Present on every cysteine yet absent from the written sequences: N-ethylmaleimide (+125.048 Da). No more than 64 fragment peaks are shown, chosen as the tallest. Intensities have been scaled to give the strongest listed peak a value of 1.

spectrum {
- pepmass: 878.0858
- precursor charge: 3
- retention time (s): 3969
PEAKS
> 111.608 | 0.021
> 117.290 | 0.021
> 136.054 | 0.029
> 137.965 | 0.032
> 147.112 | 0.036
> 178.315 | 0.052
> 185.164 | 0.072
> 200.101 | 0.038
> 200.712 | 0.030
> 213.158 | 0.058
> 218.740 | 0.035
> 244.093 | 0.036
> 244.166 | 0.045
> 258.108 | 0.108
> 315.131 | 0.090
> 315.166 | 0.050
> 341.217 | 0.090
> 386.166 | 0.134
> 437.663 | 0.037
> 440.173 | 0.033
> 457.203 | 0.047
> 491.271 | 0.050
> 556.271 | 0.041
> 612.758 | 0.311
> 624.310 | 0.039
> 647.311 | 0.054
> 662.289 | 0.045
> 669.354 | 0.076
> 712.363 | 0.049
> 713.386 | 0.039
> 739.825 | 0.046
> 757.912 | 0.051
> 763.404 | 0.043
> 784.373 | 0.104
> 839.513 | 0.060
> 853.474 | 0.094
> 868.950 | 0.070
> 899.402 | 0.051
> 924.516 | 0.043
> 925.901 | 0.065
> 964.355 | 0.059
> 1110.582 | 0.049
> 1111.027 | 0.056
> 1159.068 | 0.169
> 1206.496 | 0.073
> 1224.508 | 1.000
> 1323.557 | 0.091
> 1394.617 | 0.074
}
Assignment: LVQEQALAAGADAAVPCN(+0.98)HWAEGGK
Confidence in the match: very strong
Modifications: deamidation on N18 | Formula: C114H174N32O38S | Matched intensity: 70% | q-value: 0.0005 | Neutral mass: 2631.236 Da
Fragment matches:
y(1) 147.112
a(2) 185.164
internal QA 200.101
b(2) 213.158
internal GAD 244.093
internal QE 258.108
internal AGAD 315.131
b(3) 341.217
internal QEQ 386.166
internal QEQA 457.203
y(10)++ 612.758
y(6) 647.311
y(11)++ 662.289
b(6) 669.354
y(7) 784.373
b(8) 853.474
y(8) 899.402
b(9) 924.516
y(18)++ 925.901
y(10)-H2O 1206.496
y(10) 1224.508
y(11) 1323.557
y(12) 1394.617

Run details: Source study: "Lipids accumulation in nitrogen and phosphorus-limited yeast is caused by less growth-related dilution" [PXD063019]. Species listed for the study: Yarrowia lipolytica and Rhodotorula toruloides. Sample conditions: strain: IFO0880; material: cells; method: label-free data-dependent acquisition, Orbitrap Fusion Lumos. Proteins were digested with trypsin. Precursor fragmentation: HCD.